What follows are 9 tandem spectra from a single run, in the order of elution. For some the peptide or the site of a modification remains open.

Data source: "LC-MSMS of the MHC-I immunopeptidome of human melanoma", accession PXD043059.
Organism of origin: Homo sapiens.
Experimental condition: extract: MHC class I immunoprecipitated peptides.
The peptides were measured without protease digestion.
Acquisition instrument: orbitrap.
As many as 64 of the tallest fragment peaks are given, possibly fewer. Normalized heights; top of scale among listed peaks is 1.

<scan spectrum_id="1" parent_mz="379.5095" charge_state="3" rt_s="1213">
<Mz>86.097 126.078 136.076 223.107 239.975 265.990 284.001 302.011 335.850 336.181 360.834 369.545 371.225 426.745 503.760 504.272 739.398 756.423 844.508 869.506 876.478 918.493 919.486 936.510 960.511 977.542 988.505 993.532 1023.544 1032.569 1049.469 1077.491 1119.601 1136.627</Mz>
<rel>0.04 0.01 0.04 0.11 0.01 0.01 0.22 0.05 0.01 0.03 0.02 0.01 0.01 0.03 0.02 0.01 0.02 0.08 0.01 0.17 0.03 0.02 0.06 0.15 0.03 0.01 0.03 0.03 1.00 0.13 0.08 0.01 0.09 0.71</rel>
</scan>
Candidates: none found

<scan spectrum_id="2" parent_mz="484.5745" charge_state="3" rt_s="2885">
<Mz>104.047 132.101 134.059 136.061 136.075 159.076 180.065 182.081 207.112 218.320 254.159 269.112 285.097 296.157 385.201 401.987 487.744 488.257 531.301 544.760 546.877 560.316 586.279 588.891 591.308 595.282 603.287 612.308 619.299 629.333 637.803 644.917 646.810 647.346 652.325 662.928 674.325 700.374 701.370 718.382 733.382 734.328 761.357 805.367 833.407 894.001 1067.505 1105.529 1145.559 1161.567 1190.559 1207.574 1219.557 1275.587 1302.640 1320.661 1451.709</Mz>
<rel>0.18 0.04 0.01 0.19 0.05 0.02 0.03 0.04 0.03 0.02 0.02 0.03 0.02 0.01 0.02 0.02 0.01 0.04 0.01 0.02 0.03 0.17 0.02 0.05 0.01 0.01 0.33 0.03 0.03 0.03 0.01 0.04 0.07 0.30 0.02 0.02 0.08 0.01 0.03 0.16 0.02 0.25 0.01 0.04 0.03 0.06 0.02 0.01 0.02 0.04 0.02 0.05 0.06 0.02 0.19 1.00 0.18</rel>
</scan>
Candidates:
1. MPRYADASGRNTL: 0.99
Modified residues: none; Protein: Myotubularin-related protein 5 (SBF1, O95248)
Peak assignments: 132.10: y1, 560.32: y5, 647.35: y6, 718.38: y7, 833.41: y8, 1067.51: y10, 612.31: y11++, 1320.66: y12, 385.20: b3, 619.30: b5, 734.33: b6, 805.37: b7, 1105.53: b10, 1219.56: b11, 629.33: y6-H2O, 700.37: y7-H2O, 1302.64: y12-H2O, 652.33: y12-NH3++, 591.31: a5, 1451.71: prec, 159.08: int(AS), 254.16: int(PR), 488.26: int(PRYA), 603.29: int(PRYAD), 674.33: int(PRYADA), 136.08: Y immonium

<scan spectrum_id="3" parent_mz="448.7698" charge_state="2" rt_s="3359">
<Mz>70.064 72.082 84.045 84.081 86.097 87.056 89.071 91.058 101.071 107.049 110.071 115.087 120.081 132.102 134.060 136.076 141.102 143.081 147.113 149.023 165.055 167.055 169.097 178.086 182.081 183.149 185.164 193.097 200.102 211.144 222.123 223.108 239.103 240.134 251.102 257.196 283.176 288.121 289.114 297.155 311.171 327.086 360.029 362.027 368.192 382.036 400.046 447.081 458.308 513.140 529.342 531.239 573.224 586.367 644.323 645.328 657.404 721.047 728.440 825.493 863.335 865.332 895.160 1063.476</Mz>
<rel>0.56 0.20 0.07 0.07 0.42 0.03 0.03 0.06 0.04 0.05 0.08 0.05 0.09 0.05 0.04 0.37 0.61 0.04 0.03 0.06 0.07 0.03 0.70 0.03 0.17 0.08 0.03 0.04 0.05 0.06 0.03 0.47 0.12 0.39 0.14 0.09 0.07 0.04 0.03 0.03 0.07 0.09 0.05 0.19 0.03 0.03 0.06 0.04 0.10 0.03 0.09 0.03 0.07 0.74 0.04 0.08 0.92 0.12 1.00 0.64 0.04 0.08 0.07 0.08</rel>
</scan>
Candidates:
1. APAAGAGRLL: 0.85
2. APAAGAVRAL: 0.10
Modified residues: none; Protein: Glucocorticoid-induced transcript 1 protein (GLCCI1, Q86VQ1)
Peak assignments under the best match: 132.10: y1, 458.31: y4, 529.34: y5, 586.37: y6, 657.40: y7, 728.44: y8, 825.49: y9, 169.10: b2, 240.13: b3, 311.17: b4, 368.19: b5, 222.12: b3-H2O, 141.10: a2, 283.18: a4, 115.09: int(AA-CO), 143.08: int(AA), 200.10: int(AAG), 297.16: int(PAAG), 70.06: P immonium, 86.10: L/I immonium

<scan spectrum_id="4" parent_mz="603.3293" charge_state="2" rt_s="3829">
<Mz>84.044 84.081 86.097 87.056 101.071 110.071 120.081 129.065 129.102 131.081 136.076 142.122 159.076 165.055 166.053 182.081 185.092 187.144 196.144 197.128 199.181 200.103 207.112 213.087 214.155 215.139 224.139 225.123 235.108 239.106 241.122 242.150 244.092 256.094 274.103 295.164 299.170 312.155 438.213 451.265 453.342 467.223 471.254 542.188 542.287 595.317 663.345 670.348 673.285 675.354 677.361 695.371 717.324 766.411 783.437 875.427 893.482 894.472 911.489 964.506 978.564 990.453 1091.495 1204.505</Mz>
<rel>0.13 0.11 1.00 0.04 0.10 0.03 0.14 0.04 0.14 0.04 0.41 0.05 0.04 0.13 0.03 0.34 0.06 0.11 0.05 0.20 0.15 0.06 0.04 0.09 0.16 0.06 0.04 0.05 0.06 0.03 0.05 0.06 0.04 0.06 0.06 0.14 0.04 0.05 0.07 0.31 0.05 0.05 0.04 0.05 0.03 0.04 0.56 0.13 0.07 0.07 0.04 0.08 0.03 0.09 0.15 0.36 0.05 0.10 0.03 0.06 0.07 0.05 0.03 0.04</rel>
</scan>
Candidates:
1. QLNEKVAQLY: 0.90
Modified residues: none; Protein: Lanosterol 14-alpha demethylase (CYP51A1, Q16850)
Peak assignments: 182.08: y1, 295.16: y2, 964.51: y8, 242.15: b2, 783.44: b7, 911.49: b8, 224.14: b2-H2O, 225.12: b2-NH3, 467.22: b4-H2O, 595.32: b5-H2O, 695.37: b6-NH3, 766.41: b7-NH3, 893.48: b8-H2O, 894.47: b8-NH3, 101.07: a1, 214.16: a2, 200.10: int(AQ), 244.09: int(NE), 299.17: int(VAQ), 471.25: int(NEKV), 84.04: E-H2O immonium, 84.08: K-NH3 immonium, 86.10: L/I immonium, 87.06: N immonium, 136.08: Y immonium

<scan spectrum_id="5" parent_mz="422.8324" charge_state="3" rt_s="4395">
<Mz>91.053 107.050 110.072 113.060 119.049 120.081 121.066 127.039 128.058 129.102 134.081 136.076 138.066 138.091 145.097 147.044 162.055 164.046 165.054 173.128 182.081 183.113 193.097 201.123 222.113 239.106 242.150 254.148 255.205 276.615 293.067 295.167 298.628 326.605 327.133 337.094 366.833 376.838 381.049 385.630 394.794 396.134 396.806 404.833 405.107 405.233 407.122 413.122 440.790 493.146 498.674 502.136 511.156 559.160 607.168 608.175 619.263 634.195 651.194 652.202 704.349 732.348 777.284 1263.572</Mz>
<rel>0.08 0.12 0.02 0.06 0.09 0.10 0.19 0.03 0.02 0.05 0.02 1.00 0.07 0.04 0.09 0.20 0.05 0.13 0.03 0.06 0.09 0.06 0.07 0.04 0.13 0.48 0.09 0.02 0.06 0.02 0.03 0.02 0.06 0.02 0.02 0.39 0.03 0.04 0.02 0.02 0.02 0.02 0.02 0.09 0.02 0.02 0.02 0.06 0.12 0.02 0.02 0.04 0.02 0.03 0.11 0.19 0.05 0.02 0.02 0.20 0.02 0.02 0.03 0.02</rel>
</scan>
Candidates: unassigned

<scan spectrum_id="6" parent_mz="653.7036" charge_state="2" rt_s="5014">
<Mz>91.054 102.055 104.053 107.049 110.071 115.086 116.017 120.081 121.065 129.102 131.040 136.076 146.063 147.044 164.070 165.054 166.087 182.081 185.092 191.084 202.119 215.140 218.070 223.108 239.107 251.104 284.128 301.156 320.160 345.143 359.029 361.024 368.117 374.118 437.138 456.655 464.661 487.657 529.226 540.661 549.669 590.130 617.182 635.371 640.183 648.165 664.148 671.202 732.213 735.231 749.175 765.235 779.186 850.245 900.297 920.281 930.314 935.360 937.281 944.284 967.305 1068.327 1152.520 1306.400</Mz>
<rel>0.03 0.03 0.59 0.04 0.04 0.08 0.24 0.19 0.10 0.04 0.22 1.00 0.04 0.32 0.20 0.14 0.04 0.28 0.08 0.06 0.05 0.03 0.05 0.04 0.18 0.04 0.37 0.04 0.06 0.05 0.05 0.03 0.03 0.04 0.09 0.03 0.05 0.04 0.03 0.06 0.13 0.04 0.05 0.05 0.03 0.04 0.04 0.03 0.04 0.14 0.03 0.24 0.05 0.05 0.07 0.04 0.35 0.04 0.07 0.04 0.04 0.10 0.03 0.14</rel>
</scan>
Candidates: none found

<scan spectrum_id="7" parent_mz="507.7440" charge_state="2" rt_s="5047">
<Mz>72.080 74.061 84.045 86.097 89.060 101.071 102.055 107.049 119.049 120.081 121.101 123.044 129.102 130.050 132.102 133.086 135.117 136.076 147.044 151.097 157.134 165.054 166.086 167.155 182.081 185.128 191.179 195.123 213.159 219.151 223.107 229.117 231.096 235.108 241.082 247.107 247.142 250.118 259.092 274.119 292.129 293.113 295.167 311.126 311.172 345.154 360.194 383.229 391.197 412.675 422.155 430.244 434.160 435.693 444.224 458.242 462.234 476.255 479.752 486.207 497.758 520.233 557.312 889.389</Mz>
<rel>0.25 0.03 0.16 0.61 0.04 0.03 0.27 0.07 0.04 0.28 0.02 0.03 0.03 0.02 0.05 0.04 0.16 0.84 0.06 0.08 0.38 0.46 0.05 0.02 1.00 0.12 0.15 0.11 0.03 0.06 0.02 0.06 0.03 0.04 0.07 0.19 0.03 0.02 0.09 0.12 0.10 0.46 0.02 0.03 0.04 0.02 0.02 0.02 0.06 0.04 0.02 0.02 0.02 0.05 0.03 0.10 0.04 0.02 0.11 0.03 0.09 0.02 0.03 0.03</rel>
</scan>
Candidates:
1. ALGSFVEEY: 0.80
Peak assignments: 182.08: y1, 311.13: y2, 185.13: b2, 476.26: b5, 293.11: y2-H2O, 422.16: y3-H2O, 311.17: b4-H2O, 458.24: b5-H2O, 557.31: b6-H2O, 157.13: a2, 219.15: int(FV-CO), 229.12: int(VE), 231.10: int(EE-CO), 235.11: int(SF), 241.08: int(EE-H2O), 247.14: int(FV), 259.09: int(EE), 274.12: int(GSF-H2O), 292.13: int(GSF), 391.20: int(GSFV), 72.08: V immonium, 84.05: E-H2O immonium, 86.10: L/I immonium, 102.06: E immonium, 120.08: F immonium, 136.08: Y immonium

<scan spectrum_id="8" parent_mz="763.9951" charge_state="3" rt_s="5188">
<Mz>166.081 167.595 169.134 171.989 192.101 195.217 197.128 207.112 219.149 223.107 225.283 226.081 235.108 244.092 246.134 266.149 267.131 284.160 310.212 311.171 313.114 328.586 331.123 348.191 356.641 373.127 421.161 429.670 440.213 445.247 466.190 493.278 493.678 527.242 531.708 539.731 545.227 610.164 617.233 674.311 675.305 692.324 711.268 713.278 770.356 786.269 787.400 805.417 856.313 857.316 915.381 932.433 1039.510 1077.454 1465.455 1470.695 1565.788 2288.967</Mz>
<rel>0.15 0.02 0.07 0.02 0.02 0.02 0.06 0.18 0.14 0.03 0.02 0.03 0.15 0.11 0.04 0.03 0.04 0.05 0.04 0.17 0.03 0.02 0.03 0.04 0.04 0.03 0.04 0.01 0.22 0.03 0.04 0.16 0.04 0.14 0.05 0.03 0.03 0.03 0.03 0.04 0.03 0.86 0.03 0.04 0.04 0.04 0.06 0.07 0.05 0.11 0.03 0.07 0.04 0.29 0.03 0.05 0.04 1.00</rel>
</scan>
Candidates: not identified

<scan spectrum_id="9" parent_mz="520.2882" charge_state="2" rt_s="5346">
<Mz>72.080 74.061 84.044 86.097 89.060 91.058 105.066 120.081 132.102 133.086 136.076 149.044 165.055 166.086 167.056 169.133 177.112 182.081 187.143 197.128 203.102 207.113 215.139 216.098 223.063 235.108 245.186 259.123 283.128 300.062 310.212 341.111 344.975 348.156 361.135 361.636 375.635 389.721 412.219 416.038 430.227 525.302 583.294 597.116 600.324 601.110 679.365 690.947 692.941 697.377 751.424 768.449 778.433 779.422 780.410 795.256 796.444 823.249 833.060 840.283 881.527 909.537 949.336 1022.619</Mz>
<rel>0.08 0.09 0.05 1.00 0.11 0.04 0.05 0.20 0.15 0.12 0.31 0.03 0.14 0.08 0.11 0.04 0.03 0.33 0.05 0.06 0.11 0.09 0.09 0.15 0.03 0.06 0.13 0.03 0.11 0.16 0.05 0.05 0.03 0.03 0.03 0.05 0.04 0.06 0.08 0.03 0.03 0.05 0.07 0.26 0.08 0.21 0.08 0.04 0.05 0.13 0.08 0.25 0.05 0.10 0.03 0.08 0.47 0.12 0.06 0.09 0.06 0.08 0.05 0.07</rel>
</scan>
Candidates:
1. SQITILTTY: 0.80
Peak assignments: 182.08: y1, 283.13: y2, 216.10: b2, 430.23: b4, 412.22: b4-H2O, 525.30: b5-H2O, 74.06: T immonium, 84.04: Q-NH3 immonium, 86.10: L/I immonium, 136.08: Y immonium